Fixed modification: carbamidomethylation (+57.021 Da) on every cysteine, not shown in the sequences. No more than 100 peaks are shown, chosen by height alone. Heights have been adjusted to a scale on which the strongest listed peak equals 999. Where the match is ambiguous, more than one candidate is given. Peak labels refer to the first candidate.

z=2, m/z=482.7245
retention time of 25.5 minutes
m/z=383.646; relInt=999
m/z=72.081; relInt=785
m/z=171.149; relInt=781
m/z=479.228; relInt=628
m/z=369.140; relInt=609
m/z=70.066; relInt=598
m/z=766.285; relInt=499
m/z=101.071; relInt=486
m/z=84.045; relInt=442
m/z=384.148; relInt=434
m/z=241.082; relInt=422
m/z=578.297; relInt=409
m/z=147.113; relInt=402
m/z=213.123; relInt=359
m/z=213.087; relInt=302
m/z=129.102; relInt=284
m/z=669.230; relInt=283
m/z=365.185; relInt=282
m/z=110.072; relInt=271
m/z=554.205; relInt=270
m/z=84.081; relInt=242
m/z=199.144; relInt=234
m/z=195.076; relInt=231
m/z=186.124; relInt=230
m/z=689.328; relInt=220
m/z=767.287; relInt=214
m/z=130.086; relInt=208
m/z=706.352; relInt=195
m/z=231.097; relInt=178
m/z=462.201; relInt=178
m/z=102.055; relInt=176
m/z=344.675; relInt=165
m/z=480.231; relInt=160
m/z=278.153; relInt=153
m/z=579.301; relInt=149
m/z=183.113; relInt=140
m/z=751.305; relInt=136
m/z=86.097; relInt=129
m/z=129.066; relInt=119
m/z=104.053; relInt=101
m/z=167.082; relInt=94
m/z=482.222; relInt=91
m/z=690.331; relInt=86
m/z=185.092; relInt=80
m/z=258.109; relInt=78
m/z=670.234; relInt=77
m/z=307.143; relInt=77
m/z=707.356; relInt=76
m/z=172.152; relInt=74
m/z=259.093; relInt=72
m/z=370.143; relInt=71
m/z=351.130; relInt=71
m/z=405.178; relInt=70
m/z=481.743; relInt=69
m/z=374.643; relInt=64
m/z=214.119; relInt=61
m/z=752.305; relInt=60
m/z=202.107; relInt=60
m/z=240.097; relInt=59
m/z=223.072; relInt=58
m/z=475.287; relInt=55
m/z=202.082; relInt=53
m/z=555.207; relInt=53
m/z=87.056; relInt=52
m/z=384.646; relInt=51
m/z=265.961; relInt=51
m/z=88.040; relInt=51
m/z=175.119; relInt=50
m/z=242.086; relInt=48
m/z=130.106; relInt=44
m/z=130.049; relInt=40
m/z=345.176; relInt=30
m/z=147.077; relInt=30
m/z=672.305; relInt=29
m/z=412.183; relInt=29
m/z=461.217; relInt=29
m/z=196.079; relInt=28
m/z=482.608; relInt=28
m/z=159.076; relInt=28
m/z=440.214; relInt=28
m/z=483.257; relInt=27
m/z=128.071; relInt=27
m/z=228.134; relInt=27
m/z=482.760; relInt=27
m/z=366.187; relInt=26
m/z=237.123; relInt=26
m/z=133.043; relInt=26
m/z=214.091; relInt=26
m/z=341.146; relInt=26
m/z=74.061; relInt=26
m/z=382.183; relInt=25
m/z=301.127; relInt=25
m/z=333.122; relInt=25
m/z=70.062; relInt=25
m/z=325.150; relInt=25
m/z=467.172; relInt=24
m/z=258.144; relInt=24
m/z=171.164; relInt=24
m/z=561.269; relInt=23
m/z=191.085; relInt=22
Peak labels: 147.113 y1, 278.153 y2, 365.185 y3, 479.228 y4, 578.297 y5, 706.352 y6, 259.093 b2, 129.102 y1-18, 130.086 y1-17, 461.217 y4-18, 462.201 y4-17, 561.269 y5-17, 689.328 y6-17, 344.675 y6-18^2+, 241.082 b2-18, 369.140 b3-18, 102.055 a1, 231.097 a2, 333.122 internal-NSM, 72.081 immonium V, 84.045 immonium E-18, 84.081 immonium K-17, 87.056 immonium N, 101.071 immonium Q, 104.053 immonium M, 130.106 y1-18 M+1, 242.086 b2-18 M+1, 345.176 y6-18^2+ M+1, 366.187 y3 M+1, 370.143 b3-18 M+1, 480.231 y4 M+1, 579.301 y5 M+1, 690.331 y6-17 M+1, 707.356 y6 M+1
Plausible peptides:
1. EEQVNSMK: near certain, 99%
PTMs: none | Mass error: +1.3 ppm | Bonds covered: 6 of 7 | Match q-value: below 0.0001 | Measured neutral mass: 963.434 Da

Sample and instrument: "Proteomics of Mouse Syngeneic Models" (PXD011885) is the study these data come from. Taxon: Mus musculus. Lysis in 100 mM sodium carbonate; 20,000 g pellet as membrane fraction solubilised in RIPA; FASP digestion with trypsin/LysC; nano-LC C18 EASY-Spray column on Q Exactive, label-free (LFQ). Sample conditions: strain: CT26; tumor type: colorectal cancer; extract: membrane-enriched fraction. Cleaved with trypsin. Acquisition details: instrument Q Exactive, fragmentation HCD.